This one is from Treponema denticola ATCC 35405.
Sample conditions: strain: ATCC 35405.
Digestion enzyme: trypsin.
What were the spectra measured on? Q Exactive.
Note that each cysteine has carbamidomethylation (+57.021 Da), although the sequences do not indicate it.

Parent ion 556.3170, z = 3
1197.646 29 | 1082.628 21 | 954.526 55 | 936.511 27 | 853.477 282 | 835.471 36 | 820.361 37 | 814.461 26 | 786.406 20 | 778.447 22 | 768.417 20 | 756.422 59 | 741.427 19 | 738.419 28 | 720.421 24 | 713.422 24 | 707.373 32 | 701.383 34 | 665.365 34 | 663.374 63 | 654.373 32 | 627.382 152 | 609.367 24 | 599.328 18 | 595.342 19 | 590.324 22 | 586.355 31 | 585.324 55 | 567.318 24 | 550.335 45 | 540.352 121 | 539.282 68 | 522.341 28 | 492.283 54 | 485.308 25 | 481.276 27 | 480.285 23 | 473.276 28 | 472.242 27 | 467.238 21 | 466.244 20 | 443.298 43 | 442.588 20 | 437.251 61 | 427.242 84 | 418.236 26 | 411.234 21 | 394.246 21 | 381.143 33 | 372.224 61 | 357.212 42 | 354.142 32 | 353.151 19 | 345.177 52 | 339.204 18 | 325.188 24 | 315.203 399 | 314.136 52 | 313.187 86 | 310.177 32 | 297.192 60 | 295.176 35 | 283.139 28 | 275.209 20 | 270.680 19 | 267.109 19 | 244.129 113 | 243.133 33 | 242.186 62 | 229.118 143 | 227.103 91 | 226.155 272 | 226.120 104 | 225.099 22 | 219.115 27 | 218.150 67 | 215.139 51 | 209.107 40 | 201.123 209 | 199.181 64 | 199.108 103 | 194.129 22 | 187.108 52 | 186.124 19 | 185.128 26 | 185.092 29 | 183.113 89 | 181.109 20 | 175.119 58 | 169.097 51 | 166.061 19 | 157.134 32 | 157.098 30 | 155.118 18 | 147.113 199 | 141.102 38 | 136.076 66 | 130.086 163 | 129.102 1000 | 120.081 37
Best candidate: LDIKDKTPESPKPAK - firm, 99%
Elemental formula: C74H127N19O24; Calculated monoisotopic mass: 1665.9301 Da; Precursor mass error: -0.6 ppm; Bond coverage: 13 of 14; Source protein: Chemotaxis protein CheA (cheA, F7IW68); Precursor neutral mass: 1665.929 Da
Fragment annotation: 129.102 y1-H2O; 315.203 y3; 853.477 y8; 201.123 a2; 147.113 y1; 130.086 y1-NH3; 627.382 y6; 229.118 b2; 540.352 y5; 313.187 internal SPK; 427.242 y8^2+; 539.282 internal PESPK; 218.150 y2; 663.374 y12^2+; 372.224 internal KDK; 297.192 y3-H2O; 756.422 y7; 585.324 b5; 954.526 y9; 314.136 internal PES; 345.177 internal DKT; 443.298 y4; 357.212 b6^2+; 835.471 y8-H2O; 295.176 internal SPK-H2O; 654.373 y12-H2O^2+; 1197.646 y11; 738.419 y7-H2O; 472.242 internal DIKD; 936.511 y9-H2O; 418.236 y8-H2O^2+; 814.461 b7; 485.308 internal IKDK; 713.422 b6; 609.367 y6-H2O; 567.318 b5-H2O; 590.324 y11-H2O^2+; 394.246 internal PKPA; 1082.628 y10; 442.588 y12^3+; 270.680 y5^2+; 599.328 y11^2+